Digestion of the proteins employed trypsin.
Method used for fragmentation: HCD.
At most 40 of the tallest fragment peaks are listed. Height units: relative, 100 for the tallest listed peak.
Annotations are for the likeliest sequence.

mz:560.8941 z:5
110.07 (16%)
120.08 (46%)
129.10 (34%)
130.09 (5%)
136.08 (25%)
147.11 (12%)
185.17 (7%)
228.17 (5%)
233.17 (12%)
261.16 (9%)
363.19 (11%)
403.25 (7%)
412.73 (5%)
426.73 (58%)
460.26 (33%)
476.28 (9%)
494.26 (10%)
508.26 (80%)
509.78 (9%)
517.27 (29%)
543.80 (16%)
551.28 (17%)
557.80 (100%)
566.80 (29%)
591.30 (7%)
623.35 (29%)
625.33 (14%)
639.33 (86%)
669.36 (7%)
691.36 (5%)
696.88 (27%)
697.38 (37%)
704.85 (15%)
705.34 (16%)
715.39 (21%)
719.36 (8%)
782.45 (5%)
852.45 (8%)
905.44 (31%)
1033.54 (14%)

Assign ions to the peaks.
imm. H	110.07
imm. F	120.08
y1-H2O	129.10
y1-NH3	130.09
imm. Y	136.08
y1	147.11
int(VK)	228.17
int(FL-CO)	233.17
int(FL)	261.16
y3	363.19
b3	403.25
b7²⁺	426.73
y4	476.28
b8²⁺	508.26
y8²⁺	517.27
b9²⁺	557.80
y9²⁺	566.80
y5	591.30
y10²⁺	623.35
b10²⁺	639.33
y11²⁺	696.88
b6-H2O	697.38
b11²⁺	704.85
b11²⁺ isotope	705.34
b6	715.39
y6	719.36
b7	852.45
y7	905.44
y8	1033.54

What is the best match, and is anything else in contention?
RFVPSQHYVYMFLVKWQDLSEK [almost certain]

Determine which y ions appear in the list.
y1, y3, y4, y5, y6, y7, y8, y9, y10 and y11.

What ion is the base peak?
mz=557.80; ion=b9²⁺; description=the first 9 residues (RFVPSQHYV), charge 2+